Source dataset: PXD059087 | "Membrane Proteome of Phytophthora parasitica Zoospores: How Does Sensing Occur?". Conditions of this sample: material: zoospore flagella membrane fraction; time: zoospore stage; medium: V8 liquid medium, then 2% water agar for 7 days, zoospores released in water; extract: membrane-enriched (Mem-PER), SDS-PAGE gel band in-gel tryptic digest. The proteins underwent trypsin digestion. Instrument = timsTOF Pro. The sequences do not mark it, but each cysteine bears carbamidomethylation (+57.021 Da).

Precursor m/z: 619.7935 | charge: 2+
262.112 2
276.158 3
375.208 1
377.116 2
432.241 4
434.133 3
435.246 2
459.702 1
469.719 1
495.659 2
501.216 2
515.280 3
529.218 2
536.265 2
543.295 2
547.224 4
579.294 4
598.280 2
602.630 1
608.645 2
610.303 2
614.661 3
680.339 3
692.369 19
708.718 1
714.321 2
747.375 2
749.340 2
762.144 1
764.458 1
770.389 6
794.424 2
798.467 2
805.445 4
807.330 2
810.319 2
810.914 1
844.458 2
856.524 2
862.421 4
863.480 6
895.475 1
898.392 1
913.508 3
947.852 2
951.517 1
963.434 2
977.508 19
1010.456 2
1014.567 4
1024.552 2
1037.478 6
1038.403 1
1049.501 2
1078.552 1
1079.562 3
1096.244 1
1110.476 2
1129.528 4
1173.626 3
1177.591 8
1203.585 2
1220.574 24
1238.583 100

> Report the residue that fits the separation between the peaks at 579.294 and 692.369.
The gap amounts to 113.075; the matching residue is leucine or isoleucine (L/I) at residue mass 113.084.

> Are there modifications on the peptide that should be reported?
Yes, the following: oxidation on M7.

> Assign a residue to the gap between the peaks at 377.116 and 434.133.
The observed gap, 57.017, agrees with the residue mass of glycine (G), 57.021.

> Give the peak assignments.
* 276.16 = y2
* 377.12 = b3
* 432.24 = y4
* 434.13 = b4
* 529.22 = b5-H2O
* 547.22 = b5
* 579.29 = y5
* 692.37 = y6
* 805.45 = y7
* 807.33 = b7
* 844.46 = y8-H2O
* 913.51 = y9-CH4SO
* 963.43 = b9
* 977.51 = y9
* 1078.55 = y10
* 1238.58 = precursor

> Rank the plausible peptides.
* CTDGIIM(+15.99)GVEK (prob. 0.99)